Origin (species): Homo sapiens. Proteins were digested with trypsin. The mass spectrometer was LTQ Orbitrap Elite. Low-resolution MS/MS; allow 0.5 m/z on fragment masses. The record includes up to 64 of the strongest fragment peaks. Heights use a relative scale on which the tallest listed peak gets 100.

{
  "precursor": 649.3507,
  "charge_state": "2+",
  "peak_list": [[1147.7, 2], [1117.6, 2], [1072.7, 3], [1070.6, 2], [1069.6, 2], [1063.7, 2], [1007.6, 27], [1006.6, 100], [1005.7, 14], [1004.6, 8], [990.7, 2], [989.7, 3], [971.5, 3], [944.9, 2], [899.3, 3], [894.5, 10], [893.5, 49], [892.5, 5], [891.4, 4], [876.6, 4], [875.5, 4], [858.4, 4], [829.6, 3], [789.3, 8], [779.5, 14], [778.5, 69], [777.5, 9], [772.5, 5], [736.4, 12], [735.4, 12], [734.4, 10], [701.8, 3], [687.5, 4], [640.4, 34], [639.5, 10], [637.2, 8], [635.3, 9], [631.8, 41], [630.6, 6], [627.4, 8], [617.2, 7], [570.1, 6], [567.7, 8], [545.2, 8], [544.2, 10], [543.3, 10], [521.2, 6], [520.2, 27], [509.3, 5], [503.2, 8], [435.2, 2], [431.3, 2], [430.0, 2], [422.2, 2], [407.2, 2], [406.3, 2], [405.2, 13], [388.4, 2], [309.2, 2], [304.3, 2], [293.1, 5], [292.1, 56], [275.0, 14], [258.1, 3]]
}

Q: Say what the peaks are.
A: y3 (309.2) | y5 (509.3) | y8 (778.5) | y9 (893.5) | y10 (1006.6) | y11(2+) (567.7) | b2 (292.1) | b3 (405.2) | b4 (520.2) | b5 (617.2) | b7 (789.3) | y9-H2O (875.5) | y11-NH3 (1117.6) | b2-NH3 (275.0) | b4-NH3 (503.2) | b7-NH3 (772.5) | b8-H2O (858.4) | b9-H2O (971.5) | precursor-H2O(2+) (640.4) | b3 13C (406.3) | b4 13C (521.2) | y8 13C (779.5) | y9 13C (894.5) | y10 13C (1007.6)

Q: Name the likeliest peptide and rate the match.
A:
- YQLDPTASISAK[+4.0251] (0.99)

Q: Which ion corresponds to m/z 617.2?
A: m/z 617.2 corresponds to b5, i.e. the first 5 residues (YQLDP), charge 1+.

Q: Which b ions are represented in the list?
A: b2, b3, b4, b5 and b7.